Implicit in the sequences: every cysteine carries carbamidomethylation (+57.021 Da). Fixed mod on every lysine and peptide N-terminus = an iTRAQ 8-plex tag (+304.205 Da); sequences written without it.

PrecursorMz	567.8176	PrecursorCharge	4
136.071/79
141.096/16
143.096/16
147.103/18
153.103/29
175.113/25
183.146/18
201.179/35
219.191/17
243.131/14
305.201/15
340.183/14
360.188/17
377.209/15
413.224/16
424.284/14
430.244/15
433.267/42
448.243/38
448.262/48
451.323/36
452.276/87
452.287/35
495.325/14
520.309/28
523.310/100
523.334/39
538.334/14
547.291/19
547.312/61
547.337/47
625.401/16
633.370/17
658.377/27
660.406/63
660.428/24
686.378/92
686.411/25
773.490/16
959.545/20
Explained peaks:
y3 +TTR: 377.209
y4 +A: 448.243
y5 +V: 547.312
y6 +I: 660.406
y7 +I: 773.490
y9 +GE: 959.545
b1 +F: 452.276
b2 +A: 523.310
b3 +Y: 686.378
y3-NH3: 360.188
y4-H2O: 430.244
a1: 424.284
a2: 495.325
a3: 658.377
int(LE): 243.131
int(PLE): 340.183
imm. Y: 136.071
Candidate sequences:
* FAYPLEGNLGEIIVATTR (high, 99%)
Modified residues: only the fixed ones
Intensity explained: 54%
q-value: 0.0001
Residues the ladder does not order: P4-L9, G10-E11, T16-R18

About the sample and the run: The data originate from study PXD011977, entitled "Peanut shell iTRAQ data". In terms of species, the sample is from Arachis hypogaea. Conditions of this sample: run type: fraction series; material: shell; extract: high-pH reversed-phase peptide fraction; itraq channels: mixed treatment conditions. Enzymatic digestion was performed using trypsin. Instrument of acquisition: TripleTOF 5600.